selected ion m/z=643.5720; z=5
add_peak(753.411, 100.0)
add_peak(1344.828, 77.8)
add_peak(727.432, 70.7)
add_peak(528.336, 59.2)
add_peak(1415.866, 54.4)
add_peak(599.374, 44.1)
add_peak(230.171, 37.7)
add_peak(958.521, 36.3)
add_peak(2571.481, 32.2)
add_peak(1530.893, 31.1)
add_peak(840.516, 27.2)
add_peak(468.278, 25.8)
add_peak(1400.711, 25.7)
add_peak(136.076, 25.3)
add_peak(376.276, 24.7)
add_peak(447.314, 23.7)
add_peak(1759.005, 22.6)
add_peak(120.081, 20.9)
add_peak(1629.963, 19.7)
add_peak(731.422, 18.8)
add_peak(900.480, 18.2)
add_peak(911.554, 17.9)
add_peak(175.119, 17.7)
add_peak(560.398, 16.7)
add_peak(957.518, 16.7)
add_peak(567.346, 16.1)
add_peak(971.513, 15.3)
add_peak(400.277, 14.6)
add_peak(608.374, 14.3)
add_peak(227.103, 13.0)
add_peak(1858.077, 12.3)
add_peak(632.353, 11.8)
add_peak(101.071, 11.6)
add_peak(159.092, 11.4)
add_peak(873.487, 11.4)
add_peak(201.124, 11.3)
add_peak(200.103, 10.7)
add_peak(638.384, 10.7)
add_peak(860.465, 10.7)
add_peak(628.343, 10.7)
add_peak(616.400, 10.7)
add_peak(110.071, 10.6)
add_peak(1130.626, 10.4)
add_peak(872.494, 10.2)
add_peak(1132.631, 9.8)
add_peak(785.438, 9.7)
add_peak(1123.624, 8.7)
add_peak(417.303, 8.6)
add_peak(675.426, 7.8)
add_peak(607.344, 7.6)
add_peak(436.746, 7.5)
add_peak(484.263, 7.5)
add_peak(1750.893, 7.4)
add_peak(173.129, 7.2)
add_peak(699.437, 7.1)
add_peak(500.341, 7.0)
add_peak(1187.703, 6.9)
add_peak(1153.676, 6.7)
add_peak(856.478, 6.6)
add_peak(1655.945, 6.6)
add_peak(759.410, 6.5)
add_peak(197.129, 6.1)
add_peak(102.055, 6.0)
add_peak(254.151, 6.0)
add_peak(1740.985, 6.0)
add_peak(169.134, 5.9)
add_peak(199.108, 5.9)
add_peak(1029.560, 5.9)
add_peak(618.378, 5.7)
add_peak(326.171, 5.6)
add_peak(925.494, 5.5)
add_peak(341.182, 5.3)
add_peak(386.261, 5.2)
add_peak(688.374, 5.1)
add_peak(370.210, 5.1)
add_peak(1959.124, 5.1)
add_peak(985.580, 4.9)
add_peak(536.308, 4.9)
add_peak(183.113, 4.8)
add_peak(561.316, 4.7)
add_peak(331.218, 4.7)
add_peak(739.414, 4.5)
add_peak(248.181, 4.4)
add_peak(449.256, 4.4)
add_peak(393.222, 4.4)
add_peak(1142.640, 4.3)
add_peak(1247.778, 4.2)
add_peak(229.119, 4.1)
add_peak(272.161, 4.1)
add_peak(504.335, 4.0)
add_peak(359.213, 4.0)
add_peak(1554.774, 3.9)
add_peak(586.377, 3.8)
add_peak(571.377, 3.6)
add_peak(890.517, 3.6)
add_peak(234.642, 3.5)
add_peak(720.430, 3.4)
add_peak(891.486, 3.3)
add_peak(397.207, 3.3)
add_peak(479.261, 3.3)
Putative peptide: (+229.16)-GLQAQIASSGLTVEVDAPK(+229.16)SQDLAK(+229.16) - 99%
Modifications: a TMT 6/10/11-plex tag on the N-terminus, a TMT 6/10/11-plex tag on K19 and a TMT 6/10/11-plex tag on K25
Chemical formula: C132[13C]12H244N33[15N]3O45
Calculated monoisotopic mass: 3212.8225 Da
Precursor mass error: +0.3 ppm
Source protein: Keratin, type I cytoskeletal 18 (KRT18, P05783)
Position in protein: 223-247
Species: Homo sapiens
Fragment annotation: 376.276: y1, 447.314: y2, 560.398: y3, 675.426: y4, 890.517: y6, 1247.778: y7, 1344.828: y8, 1415.866: y9, 1530.893: y10, 1629.963: y11, 1759.005: y12, 1858.077: y13, 1959.124: y14, 872.494: y21+++, 400.277: b2, 528.336: b3, 599.374: b4, 727.432: b5, 840.516: b6, 911.554: b7, 1142.640: b10, 873.487: y6-NH3, 699.437: y9-H2O++, 1740.985: y12-H2O, 500.341: a3, 571.377: a4, 173.129: internal TV-CO, 183.113: internal TV-H2O, 200.103: internal QA, 201.124: internal TV, 229.119: internal VE, 254.151: internal IAS-H2O, 272.161: internal IAS, 785.438: internal PK(+229.16)SQD, 101.071: immonium Q, 102.055: immonium E, 230.171: intact tag

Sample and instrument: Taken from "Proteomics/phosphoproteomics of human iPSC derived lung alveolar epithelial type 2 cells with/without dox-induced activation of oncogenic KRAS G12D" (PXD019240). Derived from Homo sapiens. Sample conditions: strain: iPSC line with NKX2-1 GFP and SFTPC tdTomato reporters; material: iPSC-derived alveolar epithelial type 2 cells; genotype: doxycycline-inducible KRAS G12D in AAVS1; extract: whole proteome; tmt mix: doxycycline vs vehicle. Digestion of the proteins employed trypsin. Mass spectrometer: Q Exactive HF-X. Charge deconvolution was applied to those fragments whose charge was readable.